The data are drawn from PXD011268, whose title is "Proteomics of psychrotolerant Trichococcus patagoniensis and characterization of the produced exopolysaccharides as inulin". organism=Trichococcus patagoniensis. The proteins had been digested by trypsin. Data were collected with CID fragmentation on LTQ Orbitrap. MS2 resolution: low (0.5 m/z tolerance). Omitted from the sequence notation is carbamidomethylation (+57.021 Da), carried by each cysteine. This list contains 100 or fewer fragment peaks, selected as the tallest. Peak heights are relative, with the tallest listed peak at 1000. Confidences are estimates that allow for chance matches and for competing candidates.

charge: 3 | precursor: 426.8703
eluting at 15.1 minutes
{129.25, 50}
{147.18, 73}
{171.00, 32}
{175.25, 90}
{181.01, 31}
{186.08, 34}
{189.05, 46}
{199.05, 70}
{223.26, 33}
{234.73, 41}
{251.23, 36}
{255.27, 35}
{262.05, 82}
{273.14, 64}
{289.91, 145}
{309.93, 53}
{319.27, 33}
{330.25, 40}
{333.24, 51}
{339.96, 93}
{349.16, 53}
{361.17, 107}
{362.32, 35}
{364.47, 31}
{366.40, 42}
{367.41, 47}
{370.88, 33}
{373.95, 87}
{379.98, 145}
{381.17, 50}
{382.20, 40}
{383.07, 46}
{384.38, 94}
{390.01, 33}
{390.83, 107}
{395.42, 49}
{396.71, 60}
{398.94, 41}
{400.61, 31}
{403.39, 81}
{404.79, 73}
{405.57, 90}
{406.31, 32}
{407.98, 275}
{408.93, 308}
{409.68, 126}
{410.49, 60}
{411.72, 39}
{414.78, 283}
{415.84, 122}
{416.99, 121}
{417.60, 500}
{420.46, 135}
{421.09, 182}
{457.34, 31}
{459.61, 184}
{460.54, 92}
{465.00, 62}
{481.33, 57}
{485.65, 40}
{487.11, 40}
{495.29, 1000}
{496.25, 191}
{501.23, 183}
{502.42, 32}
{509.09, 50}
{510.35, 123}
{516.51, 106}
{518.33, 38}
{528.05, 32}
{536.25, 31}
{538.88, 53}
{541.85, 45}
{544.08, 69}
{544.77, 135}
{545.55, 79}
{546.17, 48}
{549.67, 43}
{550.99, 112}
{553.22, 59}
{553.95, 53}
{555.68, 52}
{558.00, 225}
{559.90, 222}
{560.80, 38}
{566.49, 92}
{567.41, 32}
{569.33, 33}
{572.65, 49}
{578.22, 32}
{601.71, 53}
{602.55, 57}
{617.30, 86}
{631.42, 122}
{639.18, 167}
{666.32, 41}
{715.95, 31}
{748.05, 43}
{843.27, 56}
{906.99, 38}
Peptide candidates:
1. CEACRGDGILK: 0.98
Error: +2.7 ppm | Explained intensity: 27% | Bonds covered: 6 of 10 | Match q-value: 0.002 | From protein: UvrABC system protein A (uvrA, A0A2T5IMH8) | Location: 738-748 | Measured neutral mass: 1277.589 Da | Order not fixed by the main ion series: R5-I9
Assigned peaks: 147.18 y1, 262.05 a2, 289.91 b2, 361.17 b3, 362.32 b3+i, 379.98 y7(2+), 421.09 prec-18(3+), 459.61 y8(2+), 495.29 y9(2+), 501.23 b9-18(2+), 510.35 b9(2+), 559.90 y10(2+)